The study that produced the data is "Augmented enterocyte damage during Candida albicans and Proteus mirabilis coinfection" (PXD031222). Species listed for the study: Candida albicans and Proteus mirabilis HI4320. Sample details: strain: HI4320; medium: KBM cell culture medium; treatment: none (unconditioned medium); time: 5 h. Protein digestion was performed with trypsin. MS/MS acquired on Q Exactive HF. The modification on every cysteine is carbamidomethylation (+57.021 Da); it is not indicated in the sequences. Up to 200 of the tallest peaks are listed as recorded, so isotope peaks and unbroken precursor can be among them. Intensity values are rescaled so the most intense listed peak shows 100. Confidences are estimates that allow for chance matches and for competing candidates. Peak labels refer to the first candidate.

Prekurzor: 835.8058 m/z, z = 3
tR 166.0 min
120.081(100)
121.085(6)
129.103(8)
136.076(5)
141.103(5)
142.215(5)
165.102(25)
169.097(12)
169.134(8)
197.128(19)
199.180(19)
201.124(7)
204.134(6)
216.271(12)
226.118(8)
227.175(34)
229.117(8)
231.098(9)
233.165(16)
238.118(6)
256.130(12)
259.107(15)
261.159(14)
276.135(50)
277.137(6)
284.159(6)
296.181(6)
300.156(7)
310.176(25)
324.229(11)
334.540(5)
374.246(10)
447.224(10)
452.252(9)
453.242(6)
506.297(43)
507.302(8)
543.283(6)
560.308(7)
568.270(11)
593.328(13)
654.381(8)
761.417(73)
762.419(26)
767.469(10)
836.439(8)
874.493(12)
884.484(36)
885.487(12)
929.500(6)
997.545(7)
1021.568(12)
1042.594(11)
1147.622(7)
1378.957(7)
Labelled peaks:
- y2, 310.176
- y4, 506.297
- y5, 593.328
- y7, 761.417
- y8, 874.493
- y9, 1021.568
- b2, 276.135
- b8, 929.500
- b9, 1042.594
- y1-H2O, 129.103
- b2-NH3, 259.107
- internal-PA-CO, 141.103
- internal-PA, 169.097
- internal-PV-CO, 169.134
- internal-PV, 197.128
- internal-LL-CO, 199.180
- internal-LS, 201.124
- internal-LL, 227.175
- internal-EV, 229.117
- internal-TE, 231.098
- internal-FL-CO, 233.165
- internal-PAS-H2O, 238.118
- internal-PAS, 256.130
- internal-FL, 261.159
- internal-SPV, 284.159
- internal-PLL, 324.229
- internal-SPVY, 447.224
- internal-PASPV, 452.252
- F immonium, 120.081
- Y immonium, 136.076
- F immonium isotope, 121.085
- b2 isotope, 277.137
- y4 isotope, 507.302
- y7 isotope, 762.419
Assignment: FQLSDKPLLLTEVFLPASPVYK
P(correct): 0.90
Error: +1.0 ppm | Explained intensity: 75% | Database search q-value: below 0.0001 | Precursor neutral mass: 2504.396 Da | Residues whose order the peaks leave open: F1-Q2, L3-L8, L10-V13, P16-A17, P19-V20, Y21-K22